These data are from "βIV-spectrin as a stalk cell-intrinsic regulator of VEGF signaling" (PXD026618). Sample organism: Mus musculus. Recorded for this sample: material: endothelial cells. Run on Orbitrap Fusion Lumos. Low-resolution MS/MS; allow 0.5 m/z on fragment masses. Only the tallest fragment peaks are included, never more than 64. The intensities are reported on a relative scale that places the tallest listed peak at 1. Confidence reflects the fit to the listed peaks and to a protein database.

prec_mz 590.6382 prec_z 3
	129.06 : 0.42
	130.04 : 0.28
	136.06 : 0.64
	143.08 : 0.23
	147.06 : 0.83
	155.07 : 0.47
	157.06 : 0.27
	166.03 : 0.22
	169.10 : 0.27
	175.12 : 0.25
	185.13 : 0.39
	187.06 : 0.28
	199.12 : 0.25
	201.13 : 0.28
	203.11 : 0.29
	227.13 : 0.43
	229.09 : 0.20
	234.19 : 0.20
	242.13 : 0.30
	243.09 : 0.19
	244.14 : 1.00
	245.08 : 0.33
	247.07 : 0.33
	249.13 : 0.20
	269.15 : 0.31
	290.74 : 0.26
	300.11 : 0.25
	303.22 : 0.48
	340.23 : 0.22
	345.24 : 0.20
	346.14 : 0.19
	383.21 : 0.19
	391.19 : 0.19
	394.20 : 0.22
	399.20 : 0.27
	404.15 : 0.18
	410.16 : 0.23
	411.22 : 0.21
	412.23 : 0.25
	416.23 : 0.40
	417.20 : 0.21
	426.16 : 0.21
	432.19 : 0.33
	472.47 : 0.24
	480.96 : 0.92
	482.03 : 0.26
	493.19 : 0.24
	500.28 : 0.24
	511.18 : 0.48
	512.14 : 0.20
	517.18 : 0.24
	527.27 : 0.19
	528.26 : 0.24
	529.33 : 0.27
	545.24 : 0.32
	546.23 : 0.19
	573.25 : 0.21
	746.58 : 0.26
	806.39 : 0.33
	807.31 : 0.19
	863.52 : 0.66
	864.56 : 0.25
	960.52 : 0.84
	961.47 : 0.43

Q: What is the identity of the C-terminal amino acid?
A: Lysine (K).

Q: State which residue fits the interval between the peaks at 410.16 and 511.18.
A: Taking the difference yields 101.02, in agreement with threonine (T), residue mass 101.05.

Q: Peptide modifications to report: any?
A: Yes, as follows: oxidation on M2.

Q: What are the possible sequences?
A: VM(+15.99)YTPMAPGNYLIGVK (98%)

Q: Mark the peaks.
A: y1-H2O = 129.06; immonium Y = 136.06; y1 = 147.06; b2-H2O or y2-NH3 = 229.09; b2 = 247.07; y3 = 303.22; y4-NH3 = 399.20; b3 = 410.16; y4 = 416.23; y8^2 = 432.19; y9^2 = 480.96; b4-H2O = 493.19; b4 = 511.18; b4 isotope = 512.14; y5 = 529.33; y7 = 806.39; y7 isotope = 807.31; y8 = 863.52; y8 isotope = 864.56; y9 = 960.52; y9 isotope = 961.47

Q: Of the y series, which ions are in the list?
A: y1, y3, y4, y5, y7, y8 and y9.

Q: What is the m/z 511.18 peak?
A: mz=511.18; ion=b4; description=the first 4 residues (VMYT), charge 1+

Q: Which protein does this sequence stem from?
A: Filamin-B (Flnb, Q80X90), residues 2440 to 2455.

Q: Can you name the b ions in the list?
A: b2, b3 and b4.